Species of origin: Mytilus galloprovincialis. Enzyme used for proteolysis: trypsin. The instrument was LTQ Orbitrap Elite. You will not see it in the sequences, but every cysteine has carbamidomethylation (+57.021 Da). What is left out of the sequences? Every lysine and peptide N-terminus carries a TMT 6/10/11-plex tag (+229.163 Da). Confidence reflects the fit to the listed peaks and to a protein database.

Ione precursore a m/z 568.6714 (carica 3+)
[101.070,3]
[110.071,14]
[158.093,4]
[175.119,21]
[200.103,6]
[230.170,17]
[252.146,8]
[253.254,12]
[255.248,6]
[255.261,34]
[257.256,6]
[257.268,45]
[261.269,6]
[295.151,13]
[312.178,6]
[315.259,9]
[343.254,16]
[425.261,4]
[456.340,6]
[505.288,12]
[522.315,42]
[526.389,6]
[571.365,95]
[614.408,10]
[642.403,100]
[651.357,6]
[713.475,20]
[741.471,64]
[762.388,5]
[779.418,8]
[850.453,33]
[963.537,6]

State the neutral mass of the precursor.
The neutral mass is 1702.992 Da, from (m/z − 1.00728) × 3.

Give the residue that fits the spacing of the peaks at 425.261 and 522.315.
The distance between the peaks is 97.054, which fits the residue mass of proline (P), 97.053.

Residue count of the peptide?
Residue count: 13.

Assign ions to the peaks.
101.070 imm. Q; 110.071 imm. H; 158.093 y1-NH3; 175.119 y1; 200.103 internal-AQ; 230.170 tag ion; 295.151 y2-NH3; 312.178 y2; 315.259 a1; 343.254 b1; 425.261 y3; 456.340 b2; 505.288 y4-NH3; 522.315 y4; 571.365 b3; 614.408 a4; 642.403 b4; 651.357 y5; 713.475 a5; 741.471 b5; 762.388 y6-NH3; 779.418 y6; 850.453 y7; 963.537 y8

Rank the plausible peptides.
1. ILDAVIAQEPIHR, 0.99

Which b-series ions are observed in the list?
b1, b2, b3, b4 and b5.

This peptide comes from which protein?
116 kDa U5 small nuclear ribonucleoprotein component (MGAL_10B004297, A0A8B6CI49), residues 796 to 808.

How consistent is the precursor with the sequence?
We calculate m/z 568.6717, so the error is -0.5 ppm.